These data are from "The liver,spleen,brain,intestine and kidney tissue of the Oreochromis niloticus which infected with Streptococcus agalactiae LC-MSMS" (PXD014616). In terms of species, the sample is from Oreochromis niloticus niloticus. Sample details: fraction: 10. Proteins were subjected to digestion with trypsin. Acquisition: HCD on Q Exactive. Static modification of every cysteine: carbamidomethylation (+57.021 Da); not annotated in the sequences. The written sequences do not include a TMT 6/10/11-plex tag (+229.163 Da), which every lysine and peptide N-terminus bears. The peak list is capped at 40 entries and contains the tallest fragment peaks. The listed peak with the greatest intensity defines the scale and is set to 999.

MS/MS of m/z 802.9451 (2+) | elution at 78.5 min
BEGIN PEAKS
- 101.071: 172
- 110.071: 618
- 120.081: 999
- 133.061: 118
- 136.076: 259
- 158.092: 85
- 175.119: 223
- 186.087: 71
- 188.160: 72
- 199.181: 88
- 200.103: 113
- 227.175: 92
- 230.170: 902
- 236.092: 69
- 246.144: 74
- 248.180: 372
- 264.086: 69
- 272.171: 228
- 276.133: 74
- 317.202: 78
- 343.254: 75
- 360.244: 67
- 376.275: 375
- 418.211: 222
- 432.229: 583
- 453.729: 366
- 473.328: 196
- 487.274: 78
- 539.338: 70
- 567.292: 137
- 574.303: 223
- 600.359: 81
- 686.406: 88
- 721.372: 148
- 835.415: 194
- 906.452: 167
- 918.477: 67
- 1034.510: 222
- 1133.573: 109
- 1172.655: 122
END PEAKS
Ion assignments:
* 133.061 = y1 +N
* 246.144 = y2 +L
* 487.274 = b3 +GAE
* 574.303 = b4 +S
* 721.372 = b5 +F
* 835.415 = b6 +N
* 906.452 = b7 +A
* 1034.510 = b8 +Q
* 1133.573 = b9 +V
* 101.071 = immonium Q
* 120.081 = immonium F
* 230.170 = tag ion
Candidate sequences: {"GAESFNAQVIILN": 0.99}
Modifications: only the fixed ones; Calculated mass: 1603.8773 Da; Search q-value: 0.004; Cleavage: one end was not made by the enzyme